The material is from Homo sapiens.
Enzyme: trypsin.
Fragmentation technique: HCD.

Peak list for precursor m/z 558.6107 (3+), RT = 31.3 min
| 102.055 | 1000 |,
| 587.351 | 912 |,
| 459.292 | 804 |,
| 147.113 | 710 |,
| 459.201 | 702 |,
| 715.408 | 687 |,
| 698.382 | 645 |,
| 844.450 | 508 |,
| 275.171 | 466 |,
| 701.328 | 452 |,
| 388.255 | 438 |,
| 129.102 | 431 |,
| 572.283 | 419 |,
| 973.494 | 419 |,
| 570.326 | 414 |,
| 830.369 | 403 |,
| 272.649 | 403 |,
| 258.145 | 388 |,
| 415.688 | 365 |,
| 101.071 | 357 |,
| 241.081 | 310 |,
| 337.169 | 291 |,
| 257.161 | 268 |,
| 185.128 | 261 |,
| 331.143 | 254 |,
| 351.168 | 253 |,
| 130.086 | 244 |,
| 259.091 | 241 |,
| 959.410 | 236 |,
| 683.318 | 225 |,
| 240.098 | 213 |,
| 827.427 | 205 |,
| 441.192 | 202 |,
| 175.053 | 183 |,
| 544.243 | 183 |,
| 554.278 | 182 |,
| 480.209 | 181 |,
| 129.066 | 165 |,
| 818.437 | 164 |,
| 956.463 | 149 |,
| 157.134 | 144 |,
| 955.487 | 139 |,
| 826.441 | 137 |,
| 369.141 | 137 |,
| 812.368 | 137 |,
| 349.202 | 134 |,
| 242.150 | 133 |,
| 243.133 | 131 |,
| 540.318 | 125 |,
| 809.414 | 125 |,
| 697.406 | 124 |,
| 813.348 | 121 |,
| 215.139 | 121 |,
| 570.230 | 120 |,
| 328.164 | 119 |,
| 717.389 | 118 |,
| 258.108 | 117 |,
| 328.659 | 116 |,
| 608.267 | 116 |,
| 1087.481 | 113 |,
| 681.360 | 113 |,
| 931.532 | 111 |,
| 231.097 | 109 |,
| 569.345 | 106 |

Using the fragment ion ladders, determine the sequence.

Precursor m/z 558.6107 at 3+ works out to 1672.810 Da neutral mass.

The y series goes from the C-terminus, and its starting value is water plus a proton (19.018):
y1 147.113: +128.095 = K
y2 275.171: +128.058 = Q
y3 388.255: +113.084 = L/I
y4 459.292: +71.037 = A
y5 587.351: +128.059 = Q
y6 715.408: +128.057 = Q
y7 844.450: +129.042 = E
y8 973.494: +129.044 = E
From the last y ion to the intact peptide (MH+): 700.32 = a gap of unknown composition

b series | from N-terminus | start H+ (1.007):
b(n) 331.143: +330.136 = a gap of unknown composition
b(n) 459.201: +128.058 = Q
b(n) 572.283: +113.082 = L/I
b(n) 701.328: +129.045 = E
b(n) 830.369: +129.041 = E
b(n) 959.410: +129.041 = E

Combined: {330.136}QLEEEQQALQK. These steps give only the mass of each gap. Leu and Ile weigh the same, so both are written L.

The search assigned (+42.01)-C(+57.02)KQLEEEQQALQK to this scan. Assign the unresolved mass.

- (+42.01)-C(+57.02)K: calculated 330.136, observed 330.136
Calculated mass 1672.809 Da; observed 1672.810 Da.

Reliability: near certain
Explained peaks: imm Q 101.071, imm E 102.055, y1-H2O 129.102, y1-NH3 130.086, y1 147.113, AL-CO internal 157.134, a1 175.053, AL internal 185.128, LE-CO internal 215.139, EE-CO internal 231.097, EQ-H2O internal 240.098, EE-H2O internal 241.081, QL internal 242.150, LE internal 243.133, y2-H2O 257.161, EQ internal 258.108, y2-NH3 258.145, EE internal 259.091, y2 275.171, QQA internal 328.164, b2 331.143, b5 2+ 351.168, y3 388.255, b6 2+ 415.688, b3-H2O 441.192, b3 459.201, y4 459.292, b7 2+ 480.209, b8 2+ 544.243, b4-H2O 554.278, y5-NH3 570.326, b4 572.283, y5 587.351, b9 2+ 608.267, b5-H2O 683.318, y6-NH3 698.382, b5 701.328, y6 715.408, b6-NH3 813.348, y7-H2O 826.441, y7-NH3 827.427, b6 830.369, y7 844.450, y8-H2O 955.487, y8-NH3 956.463, b7 959.410, y8 973.494